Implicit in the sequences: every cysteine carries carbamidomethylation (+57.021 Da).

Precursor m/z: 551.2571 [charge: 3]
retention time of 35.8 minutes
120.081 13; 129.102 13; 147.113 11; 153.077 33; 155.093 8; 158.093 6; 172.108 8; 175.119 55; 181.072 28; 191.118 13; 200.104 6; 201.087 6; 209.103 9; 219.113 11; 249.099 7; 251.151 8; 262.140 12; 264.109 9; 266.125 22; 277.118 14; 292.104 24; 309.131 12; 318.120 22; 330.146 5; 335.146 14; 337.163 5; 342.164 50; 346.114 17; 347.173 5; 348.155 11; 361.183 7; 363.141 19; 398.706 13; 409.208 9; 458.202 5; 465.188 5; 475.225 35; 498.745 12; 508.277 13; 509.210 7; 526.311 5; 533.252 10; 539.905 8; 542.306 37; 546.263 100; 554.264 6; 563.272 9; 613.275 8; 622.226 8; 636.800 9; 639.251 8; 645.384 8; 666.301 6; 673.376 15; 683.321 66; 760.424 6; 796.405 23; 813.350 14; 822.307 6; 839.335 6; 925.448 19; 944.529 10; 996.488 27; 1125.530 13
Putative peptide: [+43.0058]-HQAFEAELHANADR - very strong
Chemical formula: C69H102N24O24
Monoisotopic mass: 1650.7499 Da
Error: -0.2 ppm
Bonds covered: 12 of 13
From protein: Spectrin alpha chain, non-erythrocytic 1 (SPTAN1, Q13813)
Organism: Homo sapiens
Neutral mass: 1650.749 Da
Order not shown by the fragments: A12-D13
Ion assignments: 175.119 is y1, 361.183 is y3, 475.225 is y4, 546.263 is y5, 683.321 is y6, 342.164 is y6²⁺, 796.405 is y7, 398.706 is y7²⁺, 925.448 is y8, 996.488 is y9, 498.745 is y9²⁺, 1125.530 is y10, 563.272 is y10²⁺, 636.800 is y11²⁺, 181.072 is b1, 309.131 is b2, 158.093 is y1-NH3, 458.202 is y4-NH3, 666.301 is y6-NH3, 554.264 is y10-H2O²⁺, 292.104 is b2-NH3, 363.141 is b3-NH3, 639.251 is b5-NH3, 839.335 is b7-NH3, 153.077 is a1, 172.108 is QA-CO internal, 191.118 is AF-CO internal, 200.104 is QA internal, 201.087 is EA internal, 209.103 is HA internal, 219.113 is AF internal, 251.151 is LH internal, 277.118 is FE internal, 330.146 is AFE-H2O internal, 347.173 is QAF internal, 348.155 is AFE internal, 120.081 is imm. F

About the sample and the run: The specimen is from Homo sapiens. Sample conditions: clinical group: histologically normal; time: adult; material: CD4+ T cells; extract: basic reversed-phase peptide fractionation; method: basic reversed-phase fractionation, LTQ Orbitrap Elite; fraction: 22. Digestion of the proteins employed trypsin. Dissociation method: HCD.